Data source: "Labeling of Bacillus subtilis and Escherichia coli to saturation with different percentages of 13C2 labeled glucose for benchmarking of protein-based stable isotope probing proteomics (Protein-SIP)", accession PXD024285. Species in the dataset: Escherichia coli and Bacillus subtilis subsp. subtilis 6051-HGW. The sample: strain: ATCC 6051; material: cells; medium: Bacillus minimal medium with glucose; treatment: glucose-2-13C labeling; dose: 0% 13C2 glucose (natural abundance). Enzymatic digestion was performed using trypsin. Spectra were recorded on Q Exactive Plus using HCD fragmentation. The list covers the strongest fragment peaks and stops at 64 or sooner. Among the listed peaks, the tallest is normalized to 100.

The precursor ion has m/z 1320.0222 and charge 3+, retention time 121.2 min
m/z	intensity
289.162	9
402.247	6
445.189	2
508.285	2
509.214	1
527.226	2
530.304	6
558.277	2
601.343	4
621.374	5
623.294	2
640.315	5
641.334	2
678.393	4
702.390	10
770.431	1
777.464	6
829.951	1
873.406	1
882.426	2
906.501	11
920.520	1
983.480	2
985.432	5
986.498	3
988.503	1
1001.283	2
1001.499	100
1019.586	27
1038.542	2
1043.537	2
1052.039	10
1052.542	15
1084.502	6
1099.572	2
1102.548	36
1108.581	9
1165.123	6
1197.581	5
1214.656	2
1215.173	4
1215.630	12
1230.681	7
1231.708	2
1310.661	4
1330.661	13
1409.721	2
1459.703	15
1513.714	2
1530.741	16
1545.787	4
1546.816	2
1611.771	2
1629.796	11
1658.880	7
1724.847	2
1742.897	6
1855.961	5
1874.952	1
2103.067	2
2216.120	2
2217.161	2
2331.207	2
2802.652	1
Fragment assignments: y2 +NR at 289.162; y3 +L at 402.247; y4 +Q at 530.304; y5 +A at 601.343; y6 +T at 702.390; y9 +PSD at 1001.499; y10 +T at 1102.548; y11 +L at 1215.630; y12 +D at 1330.661; y13 +E at 1459.703; y14 +A at 1530.741; y15 +V at 1629.796; y16 +I at 1742.897; y17 +I at 1855.961; b5 at 508.285; b6 +L at 621.374; b7 +G at 678.393; b8 +V at 777.464; b9 +E at 906.501; b10 +I at 1019.586; b12 +PN at 1230.681; b15 +PSM at 1545.787; b16 +I at 1658.880; b16(2+) at 829.951; b18 +SE at 1874.952; b20 +EV at 2103.067; b20(2+) at 1052.039; b21 +I at 2216.120; b21(2+) at 1108.581; b22(2+) +I at 1165.123; b23(2+) +V at 1214.656; y9-18 at 983.480; y14-17 at 1513.714; y15-18 at 1611.771; y16-18 at 1724.847; b20-17(2+) at 1043.537; b21-18(2+) at 1099.572; int SEEV at 445.189; int PNPSM at 527.226; int PNPSMI at 640.315; b20(2+) iso1 at 1052.542
Best match: VTGHLLGVEIPNPSMISEEVIIVAEDLTPSDTAQLNR (secure)
Precursor mass error: +1.1 ppm
Intensity explained: 87%
Bonds covered: 24 of 36
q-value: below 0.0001
Protein: Phosphoenolpyruvate-protein phosphotransferase (ptsI, P08838)
Protein's organism: Bacillus subtilis
Observed mass: 3957.045 Da
Order not shown by the fragments: V1-L5, P11-N12, P13-M15, S17-E18, E19-V20, P29-D31, N36-R37